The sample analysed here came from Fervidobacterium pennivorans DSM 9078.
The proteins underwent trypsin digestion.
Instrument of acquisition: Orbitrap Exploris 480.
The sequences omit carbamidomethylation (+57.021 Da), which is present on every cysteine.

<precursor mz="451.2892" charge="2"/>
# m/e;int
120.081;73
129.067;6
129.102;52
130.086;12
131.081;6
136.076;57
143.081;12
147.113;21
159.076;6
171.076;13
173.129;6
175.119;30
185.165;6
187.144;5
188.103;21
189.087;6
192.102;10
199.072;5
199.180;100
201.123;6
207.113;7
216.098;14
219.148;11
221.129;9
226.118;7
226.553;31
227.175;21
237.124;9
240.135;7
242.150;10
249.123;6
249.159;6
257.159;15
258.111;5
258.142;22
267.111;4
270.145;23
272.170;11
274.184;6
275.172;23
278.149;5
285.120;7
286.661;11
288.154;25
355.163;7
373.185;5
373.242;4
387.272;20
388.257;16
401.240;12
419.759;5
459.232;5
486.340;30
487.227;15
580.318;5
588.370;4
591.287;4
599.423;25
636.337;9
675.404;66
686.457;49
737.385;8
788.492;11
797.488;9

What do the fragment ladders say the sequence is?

Neutral mass 900.564 Da (precursor m/z 451.2892, 2+).

For the y series, read from the C-terminus and start from water plus a proton (19.018):
y1 147.113: +128.095 = K
y2 275.172: +128.059 = Q
y3 388.257: +113.085 = L/I
y5 588.370: +200.113 = possibly L/I + S, or T + V
y6 675.404: +87.034 = S
y7 788.492: +113.088 = L/I
From the end of the y ladder to the whole peptide (MH+): 113.08 = L/I

From the N-terminus, the b series, with one proton (1.007) as its origin:
b2 227.175: +226.168 = maybe L/I + L/I
b4 401.240: +174.065 = maybe S + S

Given the precursor mass, the b ion at 401.240 and the y ion at 588.370 break bonds that are 87.03 apart: S
Given the precursor mass, the b ion at 401.240 and the y ion at 388.257 break bonds that are 113.08 apart: L/I

With a calculated mass of 900.564 Da, LISSIIQK is the matched peptide. The ladders do not distinguish L from I.

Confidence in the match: secure, 99%
Peak labels: a2 at 199.18, y6 at 675.40, y1-H2O at 129.10, int(ISS) at 288.15, y2 at 275.17, int(ISS-H2O) at 270.15, y2-NH3 at 258.14, b2 at 227.18, y1 at 147.11, y3 at 388.26, y2-H2O at 257.16, b4 at 401.24, y1-NH3 at 130.09, y7 at 788.49, y5 at 588.37, a4 at 373.24
Looks chimeric with: NTSLVLVR/2 at m/z 451.28, with y1 at 175.12, b2 at 216.10, y3 at 387.27, y4 at 486.34, y5 at 599.42, y6 at 686.46